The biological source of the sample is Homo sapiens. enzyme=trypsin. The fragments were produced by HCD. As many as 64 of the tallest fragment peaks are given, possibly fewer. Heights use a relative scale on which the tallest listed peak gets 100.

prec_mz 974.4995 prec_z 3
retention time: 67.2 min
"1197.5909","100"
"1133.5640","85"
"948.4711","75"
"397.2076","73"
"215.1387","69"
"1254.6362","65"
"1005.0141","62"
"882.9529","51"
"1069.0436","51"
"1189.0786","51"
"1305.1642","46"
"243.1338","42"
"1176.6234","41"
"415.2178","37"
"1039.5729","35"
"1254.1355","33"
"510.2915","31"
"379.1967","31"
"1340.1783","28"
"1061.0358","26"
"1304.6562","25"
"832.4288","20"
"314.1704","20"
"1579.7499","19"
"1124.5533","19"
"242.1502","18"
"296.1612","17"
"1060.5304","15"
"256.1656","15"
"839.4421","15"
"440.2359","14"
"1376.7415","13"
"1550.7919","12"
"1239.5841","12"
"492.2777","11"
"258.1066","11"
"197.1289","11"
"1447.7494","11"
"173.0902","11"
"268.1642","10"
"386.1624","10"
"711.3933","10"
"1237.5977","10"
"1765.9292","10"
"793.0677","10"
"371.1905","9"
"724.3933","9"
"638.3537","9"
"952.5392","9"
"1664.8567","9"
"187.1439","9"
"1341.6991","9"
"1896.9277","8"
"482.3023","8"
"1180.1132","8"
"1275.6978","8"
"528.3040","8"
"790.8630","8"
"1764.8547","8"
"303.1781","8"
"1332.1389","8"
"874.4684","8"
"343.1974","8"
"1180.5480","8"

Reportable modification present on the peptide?
No, none to report.

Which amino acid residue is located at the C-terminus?
Arginine [R].

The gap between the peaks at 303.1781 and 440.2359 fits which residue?
That is a gap of 137.0578, so it matches histidine (H) (residue mass 137.0589).

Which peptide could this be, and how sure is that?
1) EIATLQEQLMTSEATVHSLQATVHQR, high, 99%

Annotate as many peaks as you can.
1197.59 = y21^2+; 1133.56 = y20^2+; 948.47 = y17^2+; 397.21 = b4-H2O; 215.14 = a2; 1254.64 = y22^2+ M+1; 1005.01 = y18^2+; 882.95 = y16^2+; 1069.04 = y19^2+; 1189.08 = y21-NH3^2+; 1305.16 = y23^2+ M+1; 243.13 = b2; 1176.62 = y10; 415.22 = b4; 1039.57 = y9; 1254.14 = y22^2+; 510.29 = b5-H2O; 1340.18 = y24^2+; 1061.04 = y19-NH3^2+ M+1; 1304.66 = y23^2+; 832.43 = y15^2+; 314.17 = b3; 1124.55 = y20-H2O^2+; 242.15 = internal-LQ; 296.16 = b3-H2O; 1060.53 = y19-NH3^2+; 839.44 = y7; 440.24 = y3; 1376.74 = y12; 258.11 = internal-QE; 173.09 = internal-AT; 711.39 = y6; 371.19 = internal-LQE; 724.39 = y13^2+; 638.35 = y11^2+; 952.54 = y8; 1275.70 = y11; 528.30 = b5; 303.18 = y2; 343.20 = internal-TLQ

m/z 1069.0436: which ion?
The peak at m/z 1069.0436 is assigned to y19^2+, which represents the last 19 residues (QLMTSEATVHSLQATVHQR), charge 2+.

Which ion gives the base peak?
m/z 1197.5909 corresponds to y21^2+, i.e. the last 21 residues (QEQLMTSEATVHSLQATVHQR), charge 2+.

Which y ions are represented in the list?
y2, y3, y6, y7, y8, y9, y10, y11, y12, y13, y15, y16, y17, y18, y19, y20, y21, y22, y23 and y24.